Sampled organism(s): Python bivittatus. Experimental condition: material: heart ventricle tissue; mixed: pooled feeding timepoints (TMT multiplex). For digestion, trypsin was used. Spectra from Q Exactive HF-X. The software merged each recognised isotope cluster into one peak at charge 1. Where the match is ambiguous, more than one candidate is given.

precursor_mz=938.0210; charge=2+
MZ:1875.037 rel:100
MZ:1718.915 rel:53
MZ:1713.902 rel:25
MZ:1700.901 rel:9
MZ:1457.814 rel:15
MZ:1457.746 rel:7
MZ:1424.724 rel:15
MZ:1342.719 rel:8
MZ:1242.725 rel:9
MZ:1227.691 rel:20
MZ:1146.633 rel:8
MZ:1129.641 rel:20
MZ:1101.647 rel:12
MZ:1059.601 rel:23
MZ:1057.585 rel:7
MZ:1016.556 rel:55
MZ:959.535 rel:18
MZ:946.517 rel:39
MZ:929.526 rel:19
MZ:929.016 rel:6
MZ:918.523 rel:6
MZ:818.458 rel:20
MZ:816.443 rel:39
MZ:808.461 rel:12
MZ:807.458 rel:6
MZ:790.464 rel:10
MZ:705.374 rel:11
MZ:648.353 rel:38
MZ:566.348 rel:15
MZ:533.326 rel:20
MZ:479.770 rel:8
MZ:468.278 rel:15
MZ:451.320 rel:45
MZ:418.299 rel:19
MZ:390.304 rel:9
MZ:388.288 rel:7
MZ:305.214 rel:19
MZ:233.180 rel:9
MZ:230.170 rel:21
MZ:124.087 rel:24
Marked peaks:
| m/z | ion |
|---|---|
| 451.320 | y1 |
| 566.348 | y2 |
| 816.443 | y4 |
| 929.526 | y5 |
| 1057.585 | y6 |
| 1227.691 | y8 |
| 1342.719 | y9 |
| 1457.746 | y10 |
| 418.299 | b1 |
| 533.326 | b2 |
| 648.353 | b3 |
| 705.374 | b4 |
| 818.458 | b5 |
| 946.517 | b6 |
| 1059.601 | b7 |
| 1146.633 | b8 |
| 1424.724 | b10 |
| 390.304 | a1 |
| 790.464 | a5 |
| 918.523 | a6 |
| 929.016 | prec-H2O^2 |
| 1875.037 | prec |
| 305.214 | cleaved tag |
Possible sequences:
1. (tmtpro)-LDN(deam)GLQISYDK(tmtpro), 0.99
Modifications: a TMTpro tag on the N-terminus, deamidation on N3 and a TMTpro tag on K11; Calculated monoisotopic mass: 1874.0282 Da; Mass error: -0.4 ppm; Intensity explained: 62%; Bond coverage: 10 of 10; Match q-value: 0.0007; From protein: Apoptosis-inducing factor 1, mitochondrial (AIFM1, A0A9F2WLA6); Protein positions: 191-201; Protein's organism: Python bivittatus; Precursor neutral mass: 1874.027 Da; Order not shown by the fragments: none